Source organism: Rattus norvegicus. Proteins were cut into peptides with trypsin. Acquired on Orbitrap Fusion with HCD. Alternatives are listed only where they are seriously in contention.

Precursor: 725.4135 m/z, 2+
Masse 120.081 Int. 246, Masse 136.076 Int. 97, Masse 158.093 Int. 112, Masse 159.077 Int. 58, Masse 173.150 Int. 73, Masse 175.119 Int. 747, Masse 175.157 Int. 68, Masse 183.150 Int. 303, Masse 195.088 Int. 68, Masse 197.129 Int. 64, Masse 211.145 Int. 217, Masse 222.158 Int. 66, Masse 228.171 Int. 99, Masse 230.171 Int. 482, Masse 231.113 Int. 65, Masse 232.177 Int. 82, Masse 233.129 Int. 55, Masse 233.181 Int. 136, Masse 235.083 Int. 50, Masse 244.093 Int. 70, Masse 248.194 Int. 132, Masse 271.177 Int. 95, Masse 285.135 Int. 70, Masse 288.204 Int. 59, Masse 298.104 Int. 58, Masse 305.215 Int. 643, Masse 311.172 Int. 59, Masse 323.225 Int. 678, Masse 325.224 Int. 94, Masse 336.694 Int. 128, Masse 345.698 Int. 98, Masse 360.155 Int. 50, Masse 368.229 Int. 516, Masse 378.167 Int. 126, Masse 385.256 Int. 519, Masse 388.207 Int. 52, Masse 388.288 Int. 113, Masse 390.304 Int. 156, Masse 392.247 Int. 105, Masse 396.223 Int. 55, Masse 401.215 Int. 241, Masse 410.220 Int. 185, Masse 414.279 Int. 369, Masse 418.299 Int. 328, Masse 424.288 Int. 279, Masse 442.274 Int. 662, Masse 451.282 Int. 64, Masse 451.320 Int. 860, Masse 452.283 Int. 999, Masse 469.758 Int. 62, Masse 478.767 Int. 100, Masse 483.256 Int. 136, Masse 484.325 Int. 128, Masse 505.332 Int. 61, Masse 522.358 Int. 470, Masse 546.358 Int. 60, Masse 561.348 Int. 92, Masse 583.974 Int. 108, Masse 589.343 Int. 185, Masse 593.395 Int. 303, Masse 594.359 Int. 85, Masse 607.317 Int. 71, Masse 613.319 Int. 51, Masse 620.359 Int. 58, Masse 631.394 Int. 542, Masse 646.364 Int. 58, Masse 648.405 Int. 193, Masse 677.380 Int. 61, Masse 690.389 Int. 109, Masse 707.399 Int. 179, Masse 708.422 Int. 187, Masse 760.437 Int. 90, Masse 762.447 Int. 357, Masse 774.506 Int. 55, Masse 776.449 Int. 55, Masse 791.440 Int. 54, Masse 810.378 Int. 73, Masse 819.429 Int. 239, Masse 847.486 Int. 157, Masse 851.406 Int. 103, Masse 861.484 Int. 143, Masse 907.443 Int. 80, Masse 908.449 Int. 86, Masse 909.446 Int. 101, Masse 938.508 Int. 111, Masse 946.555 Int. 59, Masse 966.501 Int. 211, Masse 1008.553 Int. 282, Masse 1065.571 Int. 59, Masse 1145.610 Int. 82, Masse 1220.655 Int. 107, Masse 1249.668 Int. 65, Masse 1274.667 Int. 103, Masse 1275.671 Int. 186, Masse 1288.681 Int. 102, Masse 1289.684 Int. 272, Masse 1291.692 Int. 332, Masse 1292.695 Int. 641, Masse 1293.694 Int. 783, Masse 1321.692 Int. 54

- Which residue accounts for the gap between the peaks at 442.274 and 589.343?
  Measured gap 147.069 versus residue mass 147.068: a match to phenylalanine (F).

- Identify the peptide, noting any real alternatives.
  (tmtpro)-HFTEFVPLR
Estimated confidence: near certain

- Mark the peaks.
  y1 175.119
b1 442.274
tag ion 305.215
y5 631.394
y3 385.256
y3-17 368.229
a1 414.279
y8 1008.553
Imm-F 120.081
b4-18^2 401.215
b4 819.429
b5 966.501
b2 589.343
b4^2 410.220
y7 861.484
y4 484.325
int. FTE 378.167
y1-17 158.093
a5 938.508
b3 690.389
y2-17 271.177
a2 561.348
y6 760.437
b6 1065.571
y2 288.204
a4 791.440
int. FTE-18 360.155

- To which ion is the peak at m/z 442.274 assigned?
  The ion observed at m/z 442.274 is b1. It represents the first residue (H), charge 1+.

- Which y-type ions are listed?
  y1, y2, y3, y4, y5, y6, y7 and y8.